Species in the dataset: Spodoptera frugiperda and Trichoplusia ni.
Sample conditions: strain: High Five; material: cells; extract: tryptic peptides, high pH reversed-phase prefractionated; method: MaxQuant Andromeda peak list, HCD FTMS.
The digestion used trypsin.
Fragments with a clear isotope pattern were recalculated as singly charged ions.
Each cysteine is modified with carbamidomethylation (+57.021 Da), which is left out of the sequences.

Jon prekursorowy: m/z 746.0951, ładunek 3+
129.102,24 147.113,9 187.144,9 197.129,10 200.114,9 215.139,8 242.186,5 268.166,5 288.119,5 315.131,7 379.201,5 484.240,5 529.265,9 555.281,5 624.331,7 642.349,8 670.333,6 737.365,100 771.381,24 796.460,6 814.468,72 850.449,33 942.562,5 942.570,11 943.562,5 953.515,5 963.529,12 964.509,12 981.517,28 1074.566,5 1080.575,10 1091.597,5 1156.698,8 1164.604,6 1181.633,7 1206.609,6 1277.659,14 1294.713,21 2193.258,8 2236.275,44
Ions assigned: y8 (814.468) | prec (2236.275) | b8 (981.517) | y1-18 (129.102) | b6 (771.381) | b11 (1294.713) | b9 (1080.575) | y1 (147.113) | b1 (200.114) | y11 (1156.698) | b10 (1181.633) | y8-18 (796.460) | b10-17 (1164.604) | b5 (670.333) | a8 (953.515) | y9 iso1 (943.562) | internal PSVAEA (555.281) | y9 (942.562) | internal PSVAE (484.240) | y2-18 (242.186)
Candidate peptides:
1. [+43.0058]-RPPFETPLVTLKPSVAEALK - leaning, 80%
2. something else - doubtful, 20%
Observed mass: 2235.263 Da